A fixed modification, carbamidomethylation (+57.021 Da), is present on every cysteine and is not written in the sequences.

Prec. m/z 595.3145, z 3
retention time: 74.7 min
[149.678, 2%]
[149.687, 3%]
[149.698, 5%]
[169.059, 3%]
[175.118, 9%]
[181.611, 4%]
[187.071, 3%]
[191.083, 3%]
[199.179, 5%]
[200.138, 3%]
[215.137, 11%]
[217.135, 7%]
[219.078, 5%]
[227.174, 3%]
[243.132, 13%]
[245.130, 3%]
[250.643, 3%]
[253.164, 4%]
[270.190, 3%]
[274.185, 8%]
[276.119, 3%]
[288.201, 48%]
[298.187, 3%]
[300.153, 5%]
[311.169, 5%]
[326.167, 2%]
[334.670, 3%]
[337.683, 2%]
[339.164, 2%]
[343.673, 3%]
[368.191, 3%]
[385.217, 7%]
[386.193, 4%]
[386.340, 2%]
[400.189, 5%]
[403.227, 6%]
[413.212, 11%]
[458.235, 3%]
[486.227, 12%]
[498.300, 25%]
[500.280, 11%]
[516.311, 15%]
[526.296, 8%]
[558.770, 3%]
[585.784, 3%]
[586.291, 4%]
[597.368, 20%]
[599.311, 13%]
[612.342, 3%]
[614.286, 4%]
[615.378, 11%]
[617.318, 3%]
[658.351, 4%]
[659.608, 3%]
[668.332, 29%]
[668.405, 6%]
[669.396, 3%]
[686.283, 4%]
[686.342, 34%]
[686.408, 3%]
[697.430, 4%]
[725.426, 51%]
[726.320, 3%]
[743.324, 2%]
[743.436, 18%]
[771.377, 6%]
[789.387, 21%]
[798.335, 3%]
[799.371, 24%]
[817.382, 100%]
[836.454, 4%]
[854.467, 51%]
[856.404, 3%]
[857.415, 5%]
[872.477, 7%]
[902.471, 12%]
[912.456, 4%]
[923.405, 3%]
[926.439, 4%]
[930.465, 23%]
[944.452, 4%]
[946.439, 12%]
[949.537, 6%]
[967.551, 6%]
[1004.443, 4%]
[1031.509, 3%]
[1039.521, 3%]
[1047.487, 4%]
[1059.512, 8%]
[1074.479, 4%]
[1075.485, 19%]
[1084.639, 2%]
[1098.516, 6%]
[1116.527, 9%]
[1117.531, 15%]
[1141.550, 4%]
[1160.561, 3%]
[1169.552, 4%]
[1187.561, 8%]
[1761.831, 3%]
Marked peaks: -
Peptide matches: unidentified
Precursor neutral mass: 1782.922 Da

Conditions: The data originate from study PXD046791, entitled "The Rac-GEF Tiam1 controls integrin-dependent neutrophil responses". This one is from Mus musculus. Experimental condition: material: neutrophils; treatment: fMLP; bait GST-Rac1-G15A; extract: GST-Rac1-G15A pull-down, high-pH reversed-phase fractions. The peptides come from proteins digested with trypsin. Fragment spectra were generated by HCD and measured on Orbitrap Fusion Lumos.